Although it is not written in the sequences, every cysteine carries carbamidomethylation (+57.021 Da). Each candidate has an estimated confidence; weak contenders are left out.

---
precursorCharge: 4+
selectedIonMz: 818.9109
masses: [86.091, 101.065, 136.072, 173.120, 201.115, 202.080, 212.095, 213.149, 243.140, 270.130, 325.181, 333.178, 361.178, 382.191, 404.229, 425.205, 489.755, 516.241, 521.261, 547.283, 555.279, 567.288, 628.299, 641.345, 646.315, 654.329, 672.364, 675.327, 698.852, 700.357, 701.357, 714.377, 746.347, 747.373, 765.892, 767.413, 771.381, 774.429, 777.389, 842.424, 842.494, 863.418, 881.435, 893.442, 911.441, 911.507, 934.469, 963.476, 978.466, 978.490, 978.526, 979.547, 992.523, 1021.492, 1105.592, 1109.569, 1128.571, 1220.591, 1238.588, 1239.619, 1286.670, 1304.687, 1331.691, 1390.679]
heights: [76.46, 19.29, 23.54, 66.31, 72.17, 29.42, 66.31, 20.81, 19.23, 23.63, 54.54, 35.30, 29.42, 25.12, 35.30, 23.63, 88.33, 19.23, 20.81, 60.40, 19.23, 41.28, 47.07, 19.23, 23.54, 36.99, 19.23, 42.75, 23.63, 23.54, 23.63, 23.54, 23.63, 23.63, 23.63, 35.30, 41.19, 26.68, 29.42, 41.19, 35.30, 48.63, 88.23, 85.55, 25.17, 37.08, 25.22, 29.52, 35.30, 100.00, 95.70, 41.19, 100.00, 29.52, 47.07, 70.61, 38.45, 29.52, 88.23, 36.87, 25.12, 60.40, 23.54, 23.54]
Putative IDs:
#1 LVYPPGFMGLAASLYYPQQAIVFAQVSGER (0.60)
Fragment assignments:
  361.178 y3+
  547.283 y5+
  765.892 y28++++
  774.429 b7+
  893.442 y8+
  992.523 y9+
  1105.592 y10+
  1128.571 b11-H2O+
  1286.670 b13-H2O+
  1304.687 b13+

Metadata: Taxon: Homo sapiens. Experimental condition: strain: 201B7 induced pluripotent stem cell line (passage 32); material: cell lysate tryptic digest. Protein cleavage by trypsin. Instrument = TripleTOF 5600.